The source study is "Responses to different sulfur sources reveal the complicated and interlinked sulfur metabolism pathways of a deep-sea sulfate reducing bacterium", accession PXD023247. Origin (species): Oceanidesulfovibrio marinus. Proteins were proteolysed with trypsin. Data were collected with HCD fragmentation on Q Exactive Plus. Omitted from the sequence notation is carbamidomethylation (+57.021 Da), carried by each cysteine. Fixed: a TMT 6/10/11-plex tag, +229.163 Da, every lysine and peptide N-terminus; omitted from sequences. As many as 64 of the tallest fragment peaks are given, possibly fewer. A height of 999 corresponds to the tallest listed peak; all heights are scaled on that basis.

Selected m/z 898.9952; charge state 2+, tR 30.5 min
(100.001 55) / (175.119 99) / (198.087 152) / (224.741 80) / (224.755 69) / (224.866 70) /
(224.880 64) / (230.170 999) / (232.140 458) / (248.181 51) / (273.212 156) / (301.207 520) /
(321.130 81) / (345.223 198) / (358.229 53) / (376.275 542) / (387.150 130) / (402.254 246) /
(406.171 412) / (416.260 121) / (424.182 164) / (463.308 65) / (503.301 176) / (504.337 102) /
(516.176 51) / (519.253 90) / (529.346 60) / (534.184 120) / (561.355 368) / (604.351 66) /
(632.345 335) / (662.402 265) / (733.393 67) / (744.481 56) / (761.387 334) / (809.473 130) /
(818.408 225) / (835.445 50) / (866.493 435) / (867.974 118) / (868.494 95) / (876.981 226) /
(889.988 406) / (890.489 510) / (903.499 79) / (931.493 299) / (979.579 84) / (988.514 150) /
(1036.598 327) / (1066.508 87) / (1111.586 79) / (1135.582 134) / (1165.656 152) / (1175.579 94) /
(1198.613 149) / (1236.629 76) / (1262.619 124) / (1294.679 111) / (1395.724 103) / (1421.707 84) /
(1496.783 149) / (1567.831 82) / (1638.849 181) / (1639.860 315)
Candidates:
1. ATTEEGLGFTGQK | high, 99%
Mods: only the fixed ones | Error: +2.0 ppm | Explained intensity: 63% | Cleavages seen: 12 of 12 | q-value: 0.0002
Peak assignments:
230.170 → whole tag
376.275 → y1
301.207 → b1
890.489 → precursor-18^2 iso1
866.493 → y6
889.988 → precursor-18^2
561.355 → y3
632.345 → b4
761.387 → b5
1036.598 → y8
931.493 → b7
662.402 → y4
402.254 → b2
818.408 → b6
503.301 → b3
273.212 → a1
988.514 → b8
1496.783 → y12
1135.582 → b9
809.473 → y5
1294.679 → y10
1395.724 → y11
504.337 → y2
1421.707 → b12
979.579 → y7
903.499 → a7
1236.629 → b10
733.393 → a5
604.351 → a4